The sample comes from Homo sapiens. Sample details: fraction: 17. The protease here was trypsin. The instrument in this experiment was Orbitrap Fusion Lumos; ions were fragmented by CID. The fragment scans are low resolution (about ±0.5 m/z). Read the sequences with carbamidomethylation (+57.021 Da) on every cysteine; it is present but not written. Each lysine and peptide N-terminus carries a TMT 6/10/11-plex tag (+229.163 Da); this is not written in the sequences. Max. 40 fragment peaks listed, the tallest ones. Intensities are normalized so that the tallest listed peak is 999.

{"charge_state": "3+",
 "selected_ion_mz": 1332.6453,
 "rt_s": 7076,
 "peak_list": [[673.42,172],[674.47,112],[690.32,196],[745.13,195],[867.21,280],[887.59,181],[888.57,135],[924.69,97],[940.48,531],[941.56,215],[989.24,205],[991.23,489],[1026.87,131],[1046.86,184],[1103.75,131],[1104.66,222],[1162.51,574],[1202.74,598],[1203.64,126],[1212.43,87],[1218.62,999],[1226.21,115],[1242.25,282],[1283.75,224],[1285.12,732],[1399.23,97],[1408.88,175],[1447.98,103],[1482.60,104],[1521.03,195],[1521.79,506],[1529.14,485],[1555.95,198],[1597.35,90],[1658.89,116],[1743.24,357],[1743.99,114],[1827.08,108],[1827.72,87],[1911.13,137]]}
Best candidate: GGLVGLVDYPDDDEDDDEDEDKEDTLPLSK (0.90)
Modified residues: only the fixed ones
Molecular formula: C162[13C]12H270N35[15N]3O68
Matched intensity: 41%
Cleavages seen: 12 of 29
From protein: Serine/threonine-protein phosphatase 4 regulatory subunit 3A (PPP4R3A, Q6IN85)
Protein's organism: Homo sapiens
Residues the ladder does not order: G1-G2, L3-D8, P10-D12, E14-D16, E20-D21, K22-D24, T25-L26, P27-K30
Ion assignments:
m/z 673.42: y(4)
m/z 745.13: y(9)^2
m/z 867.21: y(11)^2
m/z 887.59: y(6)
m/z 924.69: y(12)^2
m/z 940.48: b(8)
m/z 941.56: b(8) 13C
m/z 989.24: y(13)^2
m/z 1046.86: y(14)^2
m/z 1103.75: b(9)
m/z 1218.62: y(28)^3
m/z 1226.21: y(17)^2
m/z 1283.75: y(18)^2
m/z 1529.14: y(22)^2
m/z 1827.08: y(28)^2